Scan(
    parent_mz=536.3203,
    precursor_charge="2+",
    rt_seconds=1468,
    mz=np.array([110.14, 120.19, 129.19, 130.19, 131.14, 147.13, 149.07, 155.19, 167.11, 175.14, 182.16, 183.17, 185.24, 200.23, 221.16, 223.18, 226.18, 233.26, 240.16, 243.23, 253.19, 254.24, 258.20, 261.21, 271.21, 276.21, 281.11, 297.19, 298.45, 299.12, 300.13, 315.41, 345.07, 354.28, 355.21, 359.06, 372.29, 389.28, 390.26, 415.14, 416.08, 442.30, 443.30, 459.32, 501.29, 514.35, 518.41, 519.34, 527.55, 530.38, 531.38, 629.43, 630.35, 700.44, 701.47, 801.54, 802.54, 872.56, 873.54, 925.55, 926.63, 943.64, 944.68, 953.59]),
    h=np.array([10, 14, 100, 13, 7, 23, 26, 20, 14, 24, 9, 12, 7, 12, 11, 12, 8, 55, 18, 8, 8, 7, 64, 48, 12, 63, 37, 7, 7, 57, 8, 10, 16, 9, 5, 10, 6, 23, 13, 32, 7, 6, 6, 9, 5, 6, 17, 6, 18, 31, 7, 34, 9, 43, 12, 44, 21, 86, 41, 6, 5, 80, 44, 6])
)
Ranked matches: {"KAATAVANGLR": 0.99}
Chemical formula: C45H82N16O14
Calculated monoisotopic mass: 1070.6196 Da
Matched intensity: 44%
Bond coverage: 8 of 10
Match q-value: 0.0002
Protein match: Cytoskeleton-associated protein CAP5.5, putative (Tb04.1D20.740, Q57XZ9)
Measured neutral mass: 1070.626 Da
Annotated peaks: y1 = 175.14; b2-H2O = 182.16; b2-NH3 = 183.17; b2 = 200.23; a3 = 243.23; b3-H2O = 253.19; b3 = 271.21; y6 2+ = 315.41; b4-H2O = 354.28; b4 = 372.29; y4-NH3 = 442.30; b5 = 443.30; y4 = 459.32; a6 = 514.35; p-H2O 2+ = 527.55; y5 = 530.38; y5 isotope = 531.38; y6 = 629.43; y6 isotope = 630.35; y7 = 700.44; y7 isotope = 701.47; y8 = 801.54; y8 isotope = 802.54; y9 = 872.56; y9 isotope = 873.54; y10-H2O = 925.55; y10 = 943.64; y10 isotope = 944.68

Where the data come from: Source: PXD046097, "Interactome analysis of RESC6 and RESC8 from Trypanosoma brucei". Material from Trypanosoma brucei was analysed. Sample conditions: strain: procyclic form 29-13; material: mitochondrial extract; extract: streptavidin pulldown of biotinylated proteins; genotype: RESC8-TurboID, RESC14 RNAi. Digestion enzyme: trypsin. MS/MS on Orbitrap Fusion Lumos, fragmentation by HCD. Fragment tolerance: 0.5 m/z.